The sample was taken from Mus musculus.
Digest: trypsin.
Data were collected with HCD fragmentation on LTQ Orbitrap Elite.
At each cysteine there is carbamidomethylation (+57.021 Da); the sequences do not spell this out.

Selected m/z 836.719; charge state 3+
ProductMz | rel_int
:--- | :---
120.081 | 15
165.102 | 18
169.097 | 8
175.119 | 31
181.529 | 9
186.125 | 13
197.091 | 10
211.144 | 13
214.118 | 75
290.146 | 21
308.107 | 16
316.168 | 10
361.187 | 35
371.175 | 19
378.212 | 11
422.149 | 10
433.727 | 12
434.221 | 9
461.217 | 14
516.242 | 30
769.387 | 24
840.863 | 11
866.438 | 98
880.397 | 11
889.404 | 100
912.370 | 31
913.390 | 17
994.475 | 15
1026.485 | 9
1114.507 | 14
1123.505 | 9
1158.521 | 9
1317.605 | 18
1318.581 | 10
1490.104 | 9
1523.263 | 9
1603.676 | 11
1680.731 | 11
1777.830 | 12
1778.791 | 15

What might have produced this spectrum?
VNFCPLPPEHCYQPPGVPEDR [99%]

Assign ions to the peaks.
120.081 imm. F; 175.119 y1+; 186.125 a2+; 197.091 b2-NH3+; 211.144 PL internal; 214.118 b2+; 290.146 y2+; 308.107 FC internal; 361.187 b3+; 371.175 CPL internal; 422.149 NFC internal; 433.727 y8++; 461.217 PPEH internal; 516.242 y4+; 769.387 y7+; 840.863 y14++; 866.438 y8+; 880.397 y15-H2O++; 889.404 y15++; 994.475 y17++; 1158.521 b20-H2O++; 1317.605 y11+; 1680.731 y14+; 1777.830 y15+